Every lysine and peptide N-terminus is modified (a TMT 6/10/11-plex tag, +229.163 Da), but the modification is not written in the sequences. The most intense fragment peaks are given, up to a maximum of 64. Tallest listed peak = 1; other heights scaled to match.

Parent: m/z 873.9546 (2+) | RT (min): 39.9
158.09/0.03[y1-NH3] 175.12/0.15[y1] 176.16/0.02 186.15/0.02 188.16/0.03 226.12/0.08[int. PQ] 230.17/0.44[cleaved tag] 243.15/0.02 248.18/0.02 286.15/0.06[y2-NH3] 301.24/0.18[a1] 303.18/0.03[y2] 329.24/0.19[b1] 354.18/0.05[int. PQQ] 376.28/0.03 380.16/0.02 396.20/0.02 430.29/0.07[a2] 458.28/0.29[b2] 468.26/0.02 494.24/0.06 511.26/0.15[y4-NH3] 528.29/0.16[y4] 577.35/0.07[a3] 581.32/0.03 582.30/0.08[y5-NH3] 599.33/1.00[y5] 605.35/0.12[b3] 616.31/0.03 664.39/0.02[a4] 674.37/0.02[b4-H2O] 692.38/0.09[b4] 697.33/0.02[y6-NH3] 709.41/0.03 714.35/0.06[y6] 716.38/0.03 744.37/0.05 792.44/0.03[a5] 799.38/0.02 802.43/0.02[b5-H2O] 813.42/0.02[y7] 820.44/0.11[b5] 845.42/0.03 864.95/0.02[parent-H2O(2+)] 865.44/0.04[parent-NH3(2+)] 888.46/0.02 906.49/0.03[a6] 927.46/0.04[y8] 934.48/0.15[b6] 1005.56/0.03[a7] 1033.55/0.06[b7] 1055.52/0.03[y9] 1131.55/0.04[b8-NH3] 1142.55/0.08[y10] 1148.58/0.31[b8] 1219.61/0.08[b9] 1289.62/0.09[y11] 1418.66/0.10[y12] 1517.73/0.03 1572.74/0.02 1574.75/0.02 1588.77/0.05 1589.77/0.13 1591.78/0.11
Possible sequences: {"VEFSQNVDAPQQR": "confident"}
Modified residues: only the fixed ones | Formula: C72[13C]4H120N21[15N]O25 | Calculated monoisotopic mass: 1745.8900 Da | Explained intensity: 84% | Bond coverage: 11 of 12 | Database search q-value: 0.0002 | Protein match: Diamond (dind, E2QCZ3) | Stretches of unproven order: P10-Q11

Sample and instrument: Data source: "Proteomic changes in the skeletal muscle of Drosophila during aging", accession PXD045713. Sample origin: Drosophila melanogaster. The digestion used trypsin. Instrument used: Orbitrap Fusion. Fragmentation used: HCD.